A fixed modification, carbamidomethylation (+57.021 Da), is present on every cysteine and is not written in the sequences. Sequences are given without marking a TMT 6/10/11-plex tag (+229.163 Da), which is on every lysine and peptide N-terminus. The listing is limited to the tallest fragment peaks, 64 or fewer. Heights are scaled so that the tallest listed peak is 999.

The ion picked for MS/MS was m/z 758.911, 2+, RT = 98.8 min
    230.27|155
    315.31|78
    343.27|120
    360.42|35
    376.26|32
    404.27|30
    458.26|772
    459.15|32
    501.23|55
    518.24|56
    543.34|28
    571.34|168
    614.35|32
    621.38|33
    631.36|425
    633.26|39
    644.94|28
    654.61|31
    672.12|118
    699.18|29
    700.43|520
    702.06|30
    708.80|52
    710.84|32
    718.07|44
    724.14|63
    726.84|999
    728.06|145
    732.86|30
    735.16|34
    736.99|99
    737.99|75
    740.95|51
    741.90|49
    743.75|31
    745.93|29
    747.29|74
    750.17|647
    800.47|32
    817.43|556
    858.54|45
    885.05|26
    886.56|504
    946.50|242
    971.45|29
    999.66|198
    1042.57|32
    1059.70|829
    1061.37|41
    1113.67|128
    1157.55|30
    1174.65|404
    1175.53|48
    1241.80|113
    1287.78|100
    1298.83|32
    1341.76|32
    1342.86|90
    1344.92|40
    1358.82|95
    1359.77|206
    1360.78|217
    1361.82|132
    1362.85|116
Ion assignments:
a1 315.31
b1 343.27
y3 404.27
b2 458.26
b2 M+1 459.15
y4-17 501.23
y4 518.24
a3 543.34
b3 571.34
y5-17 614.35
y5 631.36
b4 700.43
p-18^2+ 750.17
y7-17 800.47
y7 817.43
a6 858.54
b6 886.56
y8 946.50
b7 999.66
y9-17 1042.57
y9 1059.70
b8 1113.67
y10-17 1157.55
y10 1174.65
y10 M+1 1175.53
b9 1241.80
b10 1342.86
Peptide call: IDLEGELNQTR (near certain, 99%)
Mods: only the fixed ones; Formula: C61[13C]4H110N17[15N]O23; Calculated monoisotopic mass: 1515.8096 Da; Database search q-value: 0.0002; Observed mass: 1515.807 Da; Stretches of unproven order: G5-E6

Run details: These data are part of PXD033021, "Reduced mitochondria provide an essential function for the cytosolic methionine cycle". Material from Paratrimastix pyriformis was analysed. The sample: material: cells; tmt channels: differential centrifugation subcellular fractions (LOPIT). The protease used was trypsin. Note that the data were acquired on Orbitrap Fusion with CID fragmentation. Fragment m/z values are accurate only to about 0.5.